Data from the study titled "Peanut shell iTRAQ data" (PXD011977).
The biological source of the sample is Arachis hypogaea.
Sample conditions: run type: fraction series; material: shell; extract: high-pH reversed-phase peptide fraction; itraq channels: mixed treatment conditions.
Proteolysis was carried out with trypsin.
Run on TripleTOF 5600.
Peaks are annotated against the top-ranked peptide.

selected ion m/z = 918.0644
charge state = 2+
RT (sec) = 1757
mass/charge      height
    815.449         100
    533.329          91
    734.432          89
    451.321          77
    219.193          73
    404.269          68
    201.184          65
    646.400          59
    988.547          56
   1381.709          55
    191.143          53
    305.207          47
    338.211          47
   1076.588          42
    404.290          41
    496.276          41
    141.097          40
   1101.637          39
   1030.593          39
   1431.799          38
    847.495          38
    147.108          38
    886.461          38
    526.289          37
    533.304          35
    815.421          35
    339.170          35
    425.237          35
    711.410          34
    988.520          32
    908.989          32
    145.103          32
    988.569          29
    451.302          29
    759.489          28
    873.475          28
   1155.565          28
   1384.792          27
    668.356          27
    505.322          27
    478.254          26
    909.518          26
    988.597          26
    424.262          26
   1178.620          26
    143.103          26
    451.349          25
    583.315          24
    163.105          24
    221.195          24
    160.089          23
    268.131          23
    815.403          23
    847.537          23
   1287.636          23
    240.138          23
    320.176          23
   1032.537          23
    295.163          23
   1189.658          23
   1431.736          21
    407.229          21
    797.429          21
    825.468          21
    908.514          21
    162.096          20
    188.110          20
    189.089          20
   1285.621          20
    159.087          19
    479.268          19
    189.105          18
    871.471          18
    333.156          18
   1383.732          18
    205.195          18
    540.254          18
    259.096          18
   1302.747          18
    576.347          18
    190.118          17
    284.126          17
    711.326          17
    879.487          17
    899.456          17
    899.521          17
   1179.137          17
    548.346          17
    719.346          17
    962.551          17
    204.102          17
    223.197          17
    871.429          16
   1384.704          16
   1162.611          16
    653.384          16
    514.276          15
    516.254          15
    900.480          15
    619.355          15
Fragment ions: 451.321 y1 +K[iTRAQ8plex], 734.432 y4 +PAD, 424.262 y5++ +L, 962.551 y6 +D, 1076.588 y7 +N, 1189.658 y8 +I, 1302.747 y9 +I, 1431.799 y10 +E, 533.329 b2 +[iTRAQ8plex]-VE, 646.400 b3 +I, 759.489 b4 +I, 988.569 b6 +ND, 1101.637 b7 +L, 505.322 a2, 909.518 precursor-NH3++, 284.126 int. PAD
Rank 1: [iTRAQ8plex]-VEIINDLPADK[iTRAQ8plex]
Est. probability: 0.99
PTMs: an iTRAQ 8-plex tag on the N-terminus and an iTRAQ 8-plex tag on K11
Calculated mass: 1834.0661 Da
Mass error: +26.2 ppm
Bond coverage: 8 of 10
Residues whose order the peaks leave open: P8-D10